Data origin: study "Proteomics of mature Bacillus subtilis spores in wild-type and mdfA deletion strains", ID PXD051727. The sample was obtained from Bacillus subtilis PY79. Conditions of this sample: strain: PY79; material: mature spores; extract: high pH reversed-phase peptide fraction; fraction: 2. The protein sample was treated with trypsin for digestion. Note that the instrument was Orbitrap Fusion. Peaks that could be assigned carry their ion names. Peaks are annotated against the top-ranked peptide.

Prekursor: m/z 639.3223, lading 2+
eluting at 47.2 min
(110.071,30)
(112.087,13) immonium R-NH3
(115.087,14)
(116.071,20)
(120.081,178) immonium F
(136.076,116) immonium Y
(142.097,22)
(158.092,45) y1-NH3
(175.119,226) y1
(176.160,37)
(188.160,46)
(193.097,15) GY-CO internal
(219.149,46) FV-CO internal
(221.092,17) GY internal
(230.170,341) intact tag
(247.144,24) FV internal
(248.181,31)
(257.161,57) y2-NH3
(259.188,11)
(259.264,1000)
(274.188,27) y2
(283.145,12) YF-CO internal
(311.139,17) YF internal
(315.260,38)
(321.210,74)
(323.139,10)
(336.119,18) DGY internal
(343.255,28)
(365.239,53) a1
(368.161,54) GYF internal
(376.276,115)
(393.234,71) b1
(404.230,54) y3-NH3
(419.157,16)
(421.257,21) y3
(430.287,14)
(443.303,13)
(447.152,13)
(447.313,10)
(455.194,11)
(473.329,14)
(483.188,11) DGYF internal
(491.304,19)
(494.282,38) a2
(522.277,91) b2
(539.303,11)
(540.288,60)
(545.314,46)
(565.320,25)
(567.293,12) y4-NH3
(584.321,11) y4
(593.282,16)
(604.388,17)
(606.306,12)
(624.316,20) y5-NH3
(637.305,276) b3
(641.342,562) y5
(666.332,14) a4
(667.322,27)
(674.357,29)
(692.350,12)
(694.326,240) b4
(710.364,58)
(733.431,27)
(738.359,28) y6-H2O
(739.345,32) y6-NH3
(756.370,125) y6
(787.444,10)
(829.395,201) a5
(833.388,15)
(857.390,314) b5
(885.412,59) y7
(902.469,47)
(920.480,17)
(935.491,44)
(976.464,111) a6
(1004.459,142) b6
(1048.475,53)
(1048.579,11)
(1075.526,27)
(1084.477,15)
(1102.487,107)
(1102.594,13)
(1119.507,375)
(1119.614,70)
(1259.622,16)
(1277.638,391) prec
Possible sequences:
- (+229.16)-YEDGYFVR - firm, 99%
Molecular formula: C57[13C]4H85N12[15N]O17
Matched intensity: 60%
Cleavages seen: 7 of 7
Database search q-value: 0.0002
Protein: DNA ligase (ligA, O31498)
Protein's organism: Bacillus subtilis
Order taken from the database: none